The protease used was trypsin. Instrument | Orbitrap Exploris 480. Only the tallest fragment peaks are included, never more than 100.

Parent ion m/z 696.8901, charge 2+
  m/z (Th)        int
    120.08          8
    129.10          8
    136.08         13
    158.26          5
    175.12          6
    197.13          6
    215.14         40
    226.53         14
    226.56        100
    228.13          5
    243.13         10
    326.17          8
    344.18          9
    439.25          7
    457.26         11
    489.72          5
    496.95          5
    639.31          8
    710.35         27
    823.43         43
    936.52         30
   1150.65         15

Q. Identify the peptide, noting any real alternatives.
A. {"EITLLIAYEATR": "very strong, 99%"}

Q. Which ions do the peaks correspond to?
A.
- 136.08: immonium Y
- 175.12: y1
- 215.14: a2
- 243.13: b2
- 326.17: b3-18
- 344.18: b3
- 439.25: b4-18
- 457.26: b4
- 639.31: y5
- 710.35: y6
- 823.43: y7
- 936.52: y8
- 1150.65: y10

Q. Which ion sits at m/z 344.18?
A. The peak at m/z 344.18 is b3: the first 3 residues (EIT), charge 1+.

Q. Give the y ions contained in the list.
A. y1, y5, y6, y7, y8 and y10.

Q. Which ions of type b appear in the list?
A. b2, b3 and b4.